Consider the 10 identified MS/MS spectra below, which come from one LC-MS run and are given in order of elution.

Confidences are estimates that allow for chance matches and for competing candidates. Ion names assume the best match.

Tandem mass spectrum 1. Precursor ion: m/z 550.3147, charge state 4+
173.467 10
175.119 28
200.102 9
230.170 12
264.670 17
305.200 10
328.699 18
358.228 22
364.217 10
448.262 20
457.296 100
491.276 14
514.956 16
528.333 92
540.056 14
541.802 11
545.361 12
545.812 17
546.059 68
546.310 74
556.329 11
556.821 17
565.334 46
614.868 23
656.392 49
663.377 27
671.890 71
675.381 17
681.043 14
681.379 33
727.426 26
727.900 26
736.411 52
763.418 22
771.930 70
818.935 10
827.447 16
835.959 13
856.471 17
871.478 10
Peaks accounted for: 457.30 (b3) | 528.33 (b4) | 546.31 (prec-NH3++++ M+1) | 671.89 (y9++) | 771.93 (y11++) | 546.06 (prec-NH3++++) | 736.41 (y10++) | 656.39 (b5) | 565.33 (y7++) | 175.12 (y1) | 663.38 (y9-NH3++) | 727.90 (y10-NH3++) | 727.43 (b6) | 614.87 (y8++) | 358.23 (b2) | 763.42 (y11-NH3++) | 448.26 (y9+++) | 545.81 (prec-H2O++++) | 556.82 (y7-NH3++) | 675.38 (b15+++) | 856.47 (b7) | 827.45 (y12-NH3++) | 514.96 (y11+++) | 491.28 (y10+++) | 835.96 (y12++) | 230.17 (cleaved tag) | 556.33 (y4) | 305.20 (y5+++) | 871.48 (y13++) | 200.10 (int AQ)
Peptide: [TMT6plex]-GAVAQAENVSEK[TMT6plex]PQRR, very high, 99%
Precursor neutral mass: 2197.230 Da

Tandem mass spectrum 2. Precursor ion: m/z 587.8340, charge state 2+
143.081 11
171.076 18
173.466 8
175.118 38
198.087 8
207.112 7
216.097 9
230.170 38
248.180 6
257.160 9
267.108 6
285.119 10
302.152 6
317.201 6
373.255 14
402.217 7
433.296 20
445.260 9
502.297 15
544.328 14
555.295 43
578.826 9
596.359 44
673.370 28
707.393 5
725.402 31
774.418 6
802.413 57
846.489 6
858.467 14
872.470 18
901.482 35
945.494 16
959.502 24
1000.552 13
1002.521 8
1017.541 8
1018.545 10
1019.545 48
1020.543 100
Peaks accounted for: 802.41 (b6) | 175.12 (y1) | 230.17 (cleaved tag) | 901.48 (b7) | 673.37 (b5) | 502.30 (y4) | 373.26 (y3) | 544.33 (b4) | 858.47 (y8) | 1000.55 (b8) | 578.83 (prec-H2O++) | 445.26 (b3) | 257.16 (y2-NH3) | 317.20 (b1) | 774.42 (a6)
Peptide: [TMT6plex]-SGAVEEVVR, very high, 99%
Precursor neutral mass: 1173.653 Da

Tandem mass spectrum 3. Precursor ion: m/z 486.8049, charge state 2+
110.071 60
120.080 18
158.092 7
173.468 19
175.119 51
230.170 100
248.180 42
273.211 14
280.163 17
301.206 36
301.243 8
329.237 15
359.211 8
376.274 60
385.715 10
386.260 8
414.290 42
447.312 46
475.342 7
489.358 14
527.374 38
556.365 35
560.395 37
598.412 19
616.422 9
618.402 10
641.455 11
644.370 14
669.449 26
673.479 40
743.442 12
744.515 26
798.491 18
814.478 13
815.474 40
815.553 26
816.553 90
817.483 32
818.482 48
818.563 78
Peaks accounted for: 230.17 (cleaved tag) | 175.12 (y1) | 556.37 (b4) | 669.45 (b5) | 798.49 (b6) | 329.24 (b1) | 644.37 (y6) | 641.46 (a5) | 301.24 (a1) | 158.09 (y1-NH3)
Peptide: [TMT6plex]-VIGGLER, high, 90%
Precursor neutral mass: 971.595 Da

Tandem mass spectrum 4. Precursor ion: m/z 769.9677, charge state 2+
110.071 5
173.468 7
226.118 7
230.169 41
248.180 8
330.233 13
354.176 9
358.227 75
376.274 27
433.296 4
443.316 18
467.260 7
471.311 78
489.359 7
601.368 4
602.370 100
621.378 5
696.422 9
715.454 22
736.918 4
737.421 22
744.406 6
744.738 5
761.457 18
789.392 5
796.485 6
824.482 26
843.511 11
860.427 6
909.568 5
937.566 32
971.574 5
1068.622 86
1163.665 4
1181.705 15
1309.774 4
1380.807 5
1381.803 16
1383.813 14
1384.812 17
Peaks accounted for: 602.37 (y3) | 1068.62 (y7) | 471.31 (b2) | 358.23 (b1) | 230.17 (cleaved tag) | 937.57 (b6) | 376.27 (y1) | 824.48 (b5) | 715.45 (y4) | 443.32 (a2) | 761.46 (prec-NH3++) | 1181.71 (y8) | 330.23 (a1) | 843.51 (y5) | 696.42 (b4) | 354.18 (int PQQ) | 467.26 (int LPQQ) | 226.12 (int PQ) | 796.49 (a5) | 971.57 (y6) | 909.57 (a6) | 1163.67 (b8)
Peptide: [TMT6plex]-QLPQQLPEK[TMT6plex], very high, 99%
Precursor neutral mass: 1537.921 Da

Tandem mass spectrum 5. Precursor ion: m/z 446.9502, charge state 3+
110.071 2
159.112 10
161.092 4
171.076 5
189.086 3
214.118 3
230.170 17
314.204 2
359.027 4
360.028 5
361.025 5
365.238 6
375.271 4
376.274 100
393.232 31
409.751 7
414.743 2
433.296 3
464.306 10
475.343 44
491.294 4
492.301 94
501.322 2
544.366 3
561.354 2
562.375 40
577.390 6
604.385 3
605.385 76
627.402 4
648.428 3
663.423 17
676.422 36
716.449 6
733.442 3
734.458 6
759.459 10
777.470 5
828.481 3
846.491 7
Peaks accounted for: 376.27 (y1) | 492.30 (b2) | 605.39 (b3) | 475.34 (y2) | 562.38 (y3) | 676.42 (b4) | 393.23 (b1) | 230.17 (cleaved tag) | 663.42 (y4) | 464.31 (a2) | 759.46 (b5-H2O) | 846.49 (b6-H2O) | 577.39 (a3) | 365.24 (a1) | 734.46 (y5) | 716.45 (y5-H2O) | 777.47 (b5) | 171.08 (int TS-H2O) | 161.09 (int TS-CO) | 544.37 (y3-H2O) | 189.09 (int TS) | 648.43 (a4)
Peptide: [TMT6plex]-YVIATSVK[TMT6plex], very high, 99%
Precursor neutral mass: 1337.829 Da

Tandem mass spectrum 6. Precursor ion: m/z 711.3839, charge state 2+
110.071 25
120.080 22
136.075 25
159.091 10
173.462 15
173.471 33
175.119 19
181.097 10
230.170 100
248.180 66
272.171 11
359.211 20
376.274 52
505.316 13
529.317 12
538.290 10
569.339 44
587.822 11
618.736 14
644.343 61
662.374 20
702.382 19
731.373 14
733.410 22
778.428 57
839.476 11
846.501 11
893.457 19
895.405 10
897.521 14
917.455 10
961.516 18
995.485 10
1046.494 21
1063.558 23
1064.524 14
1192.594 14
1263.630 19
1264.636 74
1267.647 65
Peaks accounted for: 230.17 (cleaved tag) | 644.34 (b4) | 778.43 (y4) | 376.27 (y1) | 1063.56 (y7) | 1046.49 (b7) | 359.21 (b1) | 702.38 (prec-H2O++) | 893.46 (y5) | 731.37 (b5) | 505.32 (y2) | 529.32 (b3) | 159.09 (immonium W) | 917.46 (b6)
Peptide: [TMT6plex]-EGLDSWEK[TMT6plex], very high, 99%
Precursor neutral mass: 1420.753 Da

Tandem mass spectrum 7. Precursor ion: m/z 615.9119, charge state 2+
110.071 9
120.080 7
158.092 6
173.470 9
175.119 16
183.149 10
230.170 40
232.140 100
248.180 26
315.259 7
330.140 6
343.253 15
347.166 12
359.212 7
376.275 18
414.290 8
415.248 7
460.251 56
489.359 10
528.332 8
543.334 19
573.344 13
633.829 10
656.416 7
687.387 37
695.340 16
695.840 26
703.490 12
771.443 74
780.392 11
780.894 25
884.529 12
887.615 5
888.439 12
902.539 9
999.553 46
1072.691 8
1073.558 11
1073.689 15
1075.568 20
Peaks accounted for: 230.17 (cleaved tag) | 376.28 (y1) | 703.49 (y4) | 489.36 (y2) | 528.33 (b3) | 415.25 (b2) | 887.62 (y6)
Peptide: [TMT6plex]-NAITILK[TMT6plex], high, 90%
Precursor neutral mass: 1229.809 Da

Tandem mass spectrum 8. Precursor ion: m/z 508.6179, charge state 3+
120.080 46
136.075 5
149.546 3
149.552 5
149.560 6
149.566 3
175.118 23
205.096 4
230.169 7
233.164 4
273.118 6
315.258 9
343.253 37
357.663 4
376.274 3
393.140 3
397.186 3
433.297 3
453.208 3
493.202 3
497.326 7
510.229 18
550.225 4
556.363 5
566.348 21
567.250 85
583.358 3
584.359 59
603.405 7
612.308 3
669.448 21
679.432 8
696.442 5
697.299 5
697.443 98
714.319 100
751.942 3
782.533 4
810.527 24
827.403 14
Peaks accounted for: 714.32 (y6) | 697.44 (b5) | 567.25 (y5) | 584.36 (b4) | 120.08 (immonium F) | 343.25 (b1) | 810.53 (b6) | 175.12 (y1) | 566.35 (b4-H2O) | 669.45 (a5) | 510.23 (y4) | 827.40 (y7) | 315.26 (a1) | 679.43 (b5-H2O) | 497.33 (b3) | 230.17 (cleaved tag) | 273.12 (y2-NH3) | 697.30 (y6-NH3) | 556.36 (a4) | 136.08 (immonium Y) | 550.23 (y5-NH3) | 782.53 (a6) | 357.66 (y6++) | 205.10 (int FG) | 493.20 (y4-NH3) | 453.21 (y3) | 393.14 (int GGYD)
Peptide: [TMT6plex]-IPGSLIFGGYDR, very high, 99%
Precursor neutral mass: 1522.832 Da

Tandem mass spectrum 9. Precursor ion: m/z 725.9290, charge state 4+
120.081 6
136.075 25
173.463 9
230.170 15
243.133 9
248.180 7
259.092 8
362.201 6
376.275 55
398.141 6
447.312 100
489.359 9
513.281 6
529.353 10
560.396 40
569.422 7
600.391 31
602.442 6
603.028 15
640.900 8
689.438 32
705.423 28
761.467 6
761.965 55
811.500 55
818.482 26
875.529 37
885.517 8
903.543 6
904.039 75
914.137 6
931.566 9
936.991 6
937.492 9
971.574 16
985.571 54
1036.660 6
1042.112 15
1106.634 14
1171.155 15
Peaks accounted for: 447.31 (y2) | 904.04 (b13++) | 376.28 (y1) | 811.50 (b11++) | 761.97 (b10++) | 985.57 (b14++) | 560.40 (y3) | 875.53 (b12++) | 689.44 (y4) | 600.39 (b4) | 705.42 (b9++) | 818.48 (y5) | 136.08 (immonium Y) | 1171.16 (b17++) | 230.17 (cleaved tag) | 1042.11 (b15++) | 1106.63 (b16++) | 529.35 (b3) | 243.13 (int EL) | 931.57 (y6) | 640.90 (b8++) | 259.09 (int EE)
Peptide: [TMT6plex]-LSVAPPK[TMT6plex]EELVQGYLEEIAK[TMT6plex], very high, 99%
Precursor neutral mass: 2899.687 Da

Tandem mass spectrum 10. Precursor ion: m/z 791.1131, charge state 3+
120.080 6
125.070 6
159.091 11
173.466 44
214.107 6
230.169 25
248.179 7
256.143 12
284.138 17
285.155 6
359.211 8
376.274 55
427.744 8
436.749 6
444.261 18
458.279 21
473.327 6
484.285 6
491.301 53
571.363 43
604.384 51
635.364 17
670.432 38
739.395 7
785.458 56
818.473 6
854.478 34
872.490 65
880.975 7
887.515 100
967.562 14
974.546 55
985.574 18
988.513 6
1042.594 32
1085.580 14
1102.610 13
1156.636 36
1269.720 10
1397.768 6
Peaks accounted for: 887.52 (y5) | 872.49 (b6) | 785.46 (b5) | 376.27 (y1) | 974.55 (y6) | 491.30 (y2) | 604.38 (y3) | 571.36 (b3) | 670.43 (b4) | 1156.64 (b9) | 854.48 (b6-H2O) | 1042.59 (b8) | 230.17 (cleaved tag) | 458.28 (b2) | 985.57 (b7) | 444.26 (y5++) | 284.14 (int PW) | 1085.58 (y7-NH3) | 967.56 (b7-H2O) | 1102.61 (y7) | 256.14 (int PW-CO) | 159.09 (immonium W) | 1269.72 (b10) | 359.21 (b1) | 285.16 (int LGN) | 1397.77 (b11)
Peptide: [TMT6plex]-EVIVDSLGNLQSPWLDK[TMT6plex], very high, 99%
Precursor neutral mass: 2370.317 Da

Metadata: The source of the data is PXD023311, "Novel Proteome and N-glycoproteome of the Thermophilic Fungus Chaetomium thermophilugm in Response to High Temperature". The sample is from Thermochaetoides thermophila. Sample conditions: strain: CGMCC 3.17990; material: mycelium; medium: CCM medium; time: 3 days growth; temperature: 30, 50 and 55 °C mixed in one TMT set; fraction: 7. Protein cleavage by trypsin. The measurements used Q Exactive Plus as the mass spectrometer and HCD for fragmentation.